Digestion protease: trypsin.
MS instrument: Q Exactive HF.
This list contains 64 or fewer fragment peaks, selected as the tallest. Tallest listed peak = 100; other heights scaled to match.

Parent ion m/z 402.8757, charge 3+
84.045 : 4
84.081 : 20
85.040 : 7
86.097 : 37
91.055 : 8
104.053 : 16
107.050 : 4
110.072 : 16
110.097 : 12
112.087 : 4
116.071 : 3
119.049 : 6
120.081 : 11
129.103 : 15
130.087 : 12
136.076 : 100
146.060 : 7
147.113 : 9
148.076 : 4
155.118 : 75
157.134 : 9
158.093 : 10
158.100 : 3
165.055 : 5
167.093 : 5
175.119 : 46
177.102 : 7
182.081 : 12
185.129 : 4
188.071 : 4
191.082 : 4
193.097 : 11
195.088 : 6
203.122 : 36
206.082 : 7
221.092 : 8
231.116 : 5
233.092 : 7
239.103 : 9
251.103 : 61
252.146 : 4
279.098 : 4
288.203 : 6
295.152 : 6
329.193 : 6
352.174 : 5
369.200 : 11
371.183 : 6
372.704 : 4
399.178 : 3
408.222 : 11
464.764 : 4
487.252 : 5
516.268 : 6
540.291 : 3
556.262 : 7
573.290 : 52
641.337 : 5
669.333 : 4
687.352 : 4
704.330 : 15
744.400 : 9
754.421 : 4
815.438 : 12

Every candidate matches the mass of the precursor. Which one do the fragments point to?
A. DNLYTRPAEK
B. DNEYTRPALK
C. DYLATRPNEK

Answer C: DYLATRPNEK.

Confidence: 99%
Annotated peaks: 84.045 is imm(E-H2O); 84.081 is imm(K-NH3); 86.097 is imm(L/I); 112.087 is imm(R-NH3); 129.103 is y1-H2O; 130.087 is y1-NH3; 136.076 is imm(Y); 147.113 is y1; 251.103 is a2; 279.098 is b2; 329.193 is int ATR; 352.174 is b6-NH3++; 372.704 is y6++; 408.222 is y7++; 464.764 is y8++; 487.252 is y4; 744.400 is y6; 815.438 is y7